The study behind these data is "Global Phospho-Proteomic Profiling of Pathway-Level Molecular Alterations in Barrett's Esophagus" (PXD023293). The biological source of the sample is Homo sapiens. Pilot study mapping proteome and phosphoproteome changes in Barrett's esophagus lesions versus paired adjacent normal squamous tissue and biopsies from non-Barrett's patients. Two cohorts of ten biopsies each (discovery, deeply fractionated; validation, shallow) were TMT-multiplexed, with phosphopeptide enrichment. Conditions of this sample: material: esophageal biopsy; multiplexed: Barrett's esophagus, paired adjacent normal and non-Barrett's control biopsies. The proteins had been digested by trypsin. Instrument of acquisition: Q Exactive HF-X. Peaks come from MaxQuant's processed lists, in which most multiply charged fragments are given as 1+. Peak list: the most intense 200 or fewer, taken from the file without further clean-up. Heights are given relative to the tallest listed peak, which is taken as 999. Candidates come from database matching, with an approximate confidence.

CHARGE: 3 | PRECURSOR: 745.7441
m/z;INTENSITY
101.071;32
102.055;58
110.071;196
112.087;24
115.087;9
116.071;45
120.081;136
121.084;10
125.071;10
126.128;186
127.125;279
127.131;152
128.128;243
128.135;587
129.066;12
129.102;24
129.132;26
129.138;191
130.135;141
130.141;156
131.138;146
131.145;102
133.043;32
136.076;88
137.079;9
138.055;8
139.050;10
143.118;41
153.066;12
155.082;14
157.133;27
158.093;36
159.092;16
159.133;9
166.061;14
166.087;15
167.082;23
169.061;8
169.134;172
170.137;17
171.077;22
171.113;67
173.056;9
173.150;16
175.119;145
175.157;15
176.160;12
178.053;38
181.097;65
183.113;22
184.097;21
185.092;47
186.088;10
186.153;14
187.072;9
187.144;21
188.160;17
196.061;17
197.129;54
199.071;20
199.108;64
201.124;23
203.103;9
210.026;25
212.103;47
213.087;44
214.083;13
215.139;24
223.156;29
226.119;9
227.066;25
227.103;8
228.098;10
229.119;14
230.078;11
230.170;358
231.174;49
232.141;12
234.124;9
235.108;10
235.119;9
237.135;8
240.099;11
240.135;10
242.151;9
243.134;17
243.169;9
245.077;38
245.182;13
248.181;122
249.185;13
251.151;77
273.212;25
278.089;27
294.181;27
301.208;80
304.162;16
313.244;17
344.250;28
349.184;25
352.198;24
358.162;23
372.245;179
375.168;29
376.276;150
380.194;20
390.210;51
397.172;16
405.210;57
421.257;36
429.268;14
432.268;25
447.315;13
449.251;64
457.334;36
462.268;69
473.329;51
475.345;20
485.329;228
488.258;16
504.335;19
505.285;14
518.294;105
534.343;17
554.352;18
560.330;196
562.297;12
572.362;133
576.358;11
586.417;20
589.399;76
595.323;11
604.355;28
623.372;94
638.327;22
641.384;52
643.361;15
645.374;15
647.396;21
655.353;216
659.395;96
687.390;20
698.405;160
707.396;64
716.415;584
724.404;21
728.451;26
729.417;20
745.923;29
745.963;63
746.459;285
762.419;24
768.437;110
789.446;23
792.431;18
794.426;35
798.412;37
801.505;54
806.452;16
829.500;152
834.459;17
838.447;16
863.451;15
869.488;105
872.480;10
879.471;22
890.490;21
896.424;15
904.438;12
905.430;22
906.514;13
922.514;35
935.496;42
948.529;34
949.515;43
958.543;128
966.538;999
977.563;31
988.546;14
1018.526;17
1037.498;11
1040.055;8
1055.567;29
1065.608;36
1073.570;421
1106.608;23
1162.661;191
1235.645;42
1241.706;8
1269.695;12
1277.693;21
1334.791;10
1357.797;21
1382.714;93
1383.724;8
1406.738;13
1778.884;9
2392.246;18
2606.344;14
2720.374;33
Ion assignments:
y1 +R 175.12
y2 +E 304.16
y3 +T 405.21
y4 +L 518.29
y5 +H 655.35
y6 +L 768.44
y7 +T 869.49
y8 +P 966.54
y9 +V 1065.61
y10 +P 1162.66
y11 +D 1277.69
y12 +E 1406.74
b1 +(+229.16)-A 301.21
b2 +A 372.25
b3 +I 485.33
b4 +S 572.36
b5 +S 659.40
b6 +G 716.42
b7 +I 829.50
b8 +E 958.54
b9 +D 1073.57
b11 +PV 1269.70
y1-NH3 158.09
y5-NH3 638.33
y8-H2O 948.53
y8-NH3 949.52
b4-H2O 554.35
b5-H2O 641.38
b6-H2O 698.41
b9-H2O 1055.57
a1 273.21
a2 344.25
a3 457.33
a7 801.51
GI-CO internal 143.12
PV-CO internal 169.13
GI internal 171.11
PT-H2O internal 181.10
IS-H2O internal 183.11
DP-CO internal 185.09
TL-CO internal 187.14
PV internal 197.13
PT internal 199.11
IS internal 201.12
DP internal 213.09
TL internal 215.14
LH-CO internal 223.16
ED-H2O internal 227.07
IE internal 243.13
ED internal 245.08
LH internal 251.15
PVP internal 294.18
TLH internal 352.20
IED internal 358.16
PTLH internal 449.25
PVPTLH internal 645.37
imm. E 102.06
imm. H 110.07
imm. R-NH3 112.09
cleaved tag 230.17
reporter 126.13
reporter 127.13
reporter 127.13
reporter 128.13
reporter 128.14
reporter 129.13
reporter 129.14
reporter 130.14
reporter 130.14
reporter 131.14
reporter 131.15
PV-CO internal+i 170.14
cleaved tag+i 231.17
Candidate: (+229.16)-AAISSGIEDPVPTLHLTER (high, 99%)
Error: -0.2 ppm; Share of listed intensity explained: 70%; Cleavages seen: 18 of 18; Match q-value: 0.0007; Taxon: Homo sapiens